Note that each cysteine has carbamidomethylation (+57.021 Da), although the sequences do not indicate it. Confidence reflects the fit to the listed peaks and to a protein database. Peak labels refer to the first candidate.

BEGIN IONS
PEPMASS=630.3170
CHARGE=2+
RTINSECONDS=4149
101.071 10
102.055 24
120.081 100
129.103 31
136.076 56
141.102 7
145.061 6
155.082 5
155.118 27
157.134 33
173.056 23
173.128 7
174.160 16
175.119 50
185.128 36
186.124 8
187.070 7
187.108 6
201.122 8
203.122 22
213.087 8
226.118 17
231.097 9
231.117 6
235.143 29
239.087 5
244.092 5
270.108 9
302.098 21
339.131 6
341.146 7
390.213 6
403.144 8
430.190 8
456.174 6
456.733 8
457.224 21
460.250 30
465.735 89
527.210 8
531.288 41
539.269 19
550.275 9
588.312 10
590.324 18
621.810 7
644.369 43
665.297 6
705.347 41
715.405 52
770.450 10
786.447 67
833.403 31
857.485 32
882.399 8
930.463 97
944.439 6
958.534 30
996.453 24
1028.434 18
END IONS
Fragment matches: y1+ (175.12); y4+ (460.25); y5+ (531.29); y6+ (644.37); y7+ (715.41); y8+ (786.45); y9+ (857.49); y10+ (958.53); b2+ (173.06); b3+ (302.10); b4+ (403.14); b5-H2O+ (456.17); b6-H2O+ (527.21); a2+ (145.06); p-NH3++ (621.81); E immonium (102.06)
What it could be: {"DGETAAALAAVDR": "99%"}
Elemental formula: C51H86N16O21; Calculated mass: 1258.6153 Da; Precursor mass error: +3.3 ppm; Explained intensity: 33%; Bond coverage: 9 of 12

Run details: Proteins were proteolysed with trypsin. Recorded with HCD fragmentation (instrument: Q Exactive HF).